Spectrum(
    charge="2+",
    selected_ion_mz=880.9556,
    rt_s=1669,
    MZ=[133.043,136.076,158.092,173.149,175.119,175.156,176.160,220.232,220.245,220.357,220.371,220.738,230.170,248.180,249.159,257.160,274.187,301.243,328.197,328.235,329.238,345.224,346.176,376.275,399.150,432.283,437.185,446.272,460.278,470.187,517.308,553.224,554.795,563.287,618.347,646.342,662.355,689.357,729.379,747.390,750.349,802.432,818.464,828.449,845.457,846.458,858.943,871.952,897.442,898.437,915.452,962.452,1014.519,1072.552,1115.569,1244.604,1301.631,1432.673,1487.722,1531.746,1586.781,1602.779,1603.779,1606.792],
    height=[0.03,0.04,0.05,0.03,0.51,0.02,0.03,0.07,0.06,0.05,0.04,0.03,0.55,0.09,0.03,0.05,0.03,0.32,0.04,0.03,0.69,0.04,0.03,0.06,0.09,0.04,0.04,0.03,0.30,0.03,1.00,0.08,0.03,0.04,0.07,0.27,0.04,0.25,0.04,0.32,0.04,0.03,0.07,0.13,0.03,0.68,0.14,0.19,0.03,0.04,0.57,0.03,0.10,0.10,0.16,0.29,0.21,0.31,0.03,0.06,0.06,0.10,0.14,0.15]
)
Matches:
  (+229.16)-VMGETVPEGDATAVR: 0.99
Elemental formula: C71[13C]4H126N19[15N]O26S
Precursor mass error: -0.6 ppm
Matched intensity: 72%
Backbone bonds with an ion: 11 of 14
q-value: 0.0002
Neutral mass: 1759.897 Da
Residues the ladder does not order: G3-E4, P7-E8, G9-D10
Fragment ions: y1 at 175.119 | y2 at 274.187 | y3 at 345.224 | y4 at 446.272 | y7 at 689.357 | y9 at 915.452 | y10 at 1014.519 | y11 at 1115.569 | y13 at 1301.631 | y14 at 1432.673 | b1 at 329.238 | b2 at 460.278 | b4 at 646.342 | b5 at 747.390 | b6 at 846.458 | b8 at 1072.552 | b10 at 1244.604 | b13 at 1487.722 | b14 at 1586.781 | y1-NH3 at 158.092 | y2-NH3 at 257.160 | y3-NH3 at 328.197 | y9-H2O at 897.442 | b5-H2O at 729.379 | b6-H2O at 828.449 | a1 at 301.243 | a2 at 432.283 | a4 at 618.347 | a6 at 818.464 | precursor-H2O^2+ at 871.952 | int(PEGD) at 399.150 | int(PEGDA) at 470.187 | tag ion at 230.170

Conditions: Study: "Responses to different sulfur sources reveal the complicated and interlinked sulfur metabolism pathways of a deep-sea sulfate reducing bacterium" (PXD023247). This one is from Oceanidesulfovibrio marinus. Sample conditions: run type: fraction series; strain: CS1; material: cells. The proteins underwent trypsin digestion. The instrument was Q Exactive Plus, and the fragmentation method was HCD.